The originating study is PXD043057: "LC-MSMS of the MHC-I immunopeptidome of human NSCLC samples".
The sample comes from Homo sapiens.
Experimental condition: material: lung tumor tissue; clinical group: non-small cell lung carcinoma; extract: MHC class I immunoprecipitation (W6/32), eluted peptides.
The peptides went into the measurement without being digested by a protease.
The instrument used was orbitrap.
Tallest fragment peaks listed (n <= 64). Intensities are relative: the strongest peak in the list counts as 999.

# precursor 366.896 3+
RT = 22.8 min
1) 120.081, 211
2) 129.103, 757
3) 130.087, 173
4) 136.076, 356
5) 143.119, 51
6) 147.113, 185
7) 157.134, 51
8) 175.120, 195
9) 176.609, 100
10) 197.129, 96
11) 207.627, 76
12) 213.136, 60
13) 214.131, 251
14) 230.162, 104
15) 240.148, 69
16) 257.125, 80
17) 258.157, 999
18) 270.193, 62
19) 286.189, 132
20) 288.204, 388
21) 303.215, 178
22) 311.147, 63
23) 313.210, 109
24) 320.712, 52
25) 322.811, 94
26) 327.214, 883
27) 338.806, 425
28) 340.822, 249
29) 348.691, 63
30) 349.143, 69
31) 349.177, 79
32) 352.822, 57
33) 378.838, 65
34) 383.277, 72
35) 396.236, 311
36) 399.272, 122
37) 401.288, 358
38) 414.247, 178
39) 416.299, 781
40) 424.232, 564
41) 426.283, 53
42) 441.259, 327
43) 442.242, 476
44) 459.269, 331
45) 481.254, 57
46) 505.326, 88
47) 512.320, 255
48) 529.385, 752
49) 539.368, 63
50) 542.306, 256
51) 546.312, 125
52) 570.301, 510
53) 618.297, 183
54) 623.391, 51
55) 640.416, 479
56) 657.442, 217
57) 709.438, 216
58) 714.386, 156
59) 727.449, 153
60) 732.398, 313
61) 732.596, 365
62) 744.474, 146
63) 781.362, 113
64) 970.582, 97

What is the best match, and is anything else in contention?
RTPSQIIRK
Posterior probability: 99%

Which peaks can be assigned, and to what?
y1-H2O	129.103
y1-NH3	130.087
y1	147.113
a2	230.162
b2-H2O	240.148
b2	258.157
IR internal	270.193
y2-NH3	286.189
y2	303.215
y5-NH3²⁺	320.712
a3	327.214
IIR internal	383.277
y3-NH3	399.272
a4	414.247
y3	416.299
b4-H2O	424.232
b4	442.242
y4	529.385
a5	542.306
b5	570.301
y5-NH3	640.416
y5	657.442
y6-NH3	727.449
y6	744.474

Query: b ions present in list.
b2, b4 and b5.

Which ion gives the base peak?
The signal at m/z 258.157 corresponds to b2, namely the first 2 residues (RT), charge 1+.